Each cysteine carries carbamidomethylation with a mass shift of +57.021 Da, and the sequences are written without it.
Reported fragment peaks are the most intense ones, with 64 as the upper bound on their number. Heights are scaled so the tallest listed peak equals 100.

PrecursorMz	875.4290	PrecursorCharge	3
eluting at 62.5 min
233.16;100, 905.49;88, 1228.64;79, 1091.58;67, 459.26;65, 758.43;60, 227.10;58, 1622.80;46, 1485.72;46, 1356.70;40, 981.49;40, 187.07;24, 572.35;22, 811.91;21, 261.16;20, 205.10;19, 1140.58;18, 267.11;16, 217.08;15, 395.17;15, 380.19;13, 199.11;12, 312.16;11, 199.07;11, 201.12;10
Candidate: IFGESEPEIHEQHWFWIGLNR
Confidence: very strong
Modified residues: none
Bonds covered: 11 of 20
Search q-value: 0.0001
Source protein: C-type mannose receptor 2 (MRC2, Q9UBG0)
Organism: Homo sapiens
What each peak is: int(GE) 187.07, int(ES-H2O) 199.07, int(EP-CO) 199.11, int(FG) 205.10, int(ES) 217.08, int(EP) 227.10, a2 233.16, b2 261.16, int(HE) 267.11, int(EIH) 380.19, int(HEQ) 395.17, y4 459.26, y5 572.35, y6 758.43, y12++ 811.91, y7 905.49, y15++ 981.49, y8 1091.58, y9 1228.64, y10 1356.70, y11 1485.72, y12 1622.80

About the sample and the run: Sampled organism(s): Homo sapiens. The study examines how intrinsic aging and photoaging change the proteomic composition of the human dermal extracellular matrix. Skin from six donors in two groups (likely young and aged) was sampled at the hip, the inner arm (sun-protected) and the forearm (sun-exposed). Each sample was split into sequential cellular, soluble ECM and insoluble ECM fractions, which were analysed separately. Experimental condition: material: skin, hip; extract: cellular fraction (NaCl/CHAPS). The sample was digested using trypsin. Recorded on LTQ Orbitrap Velos.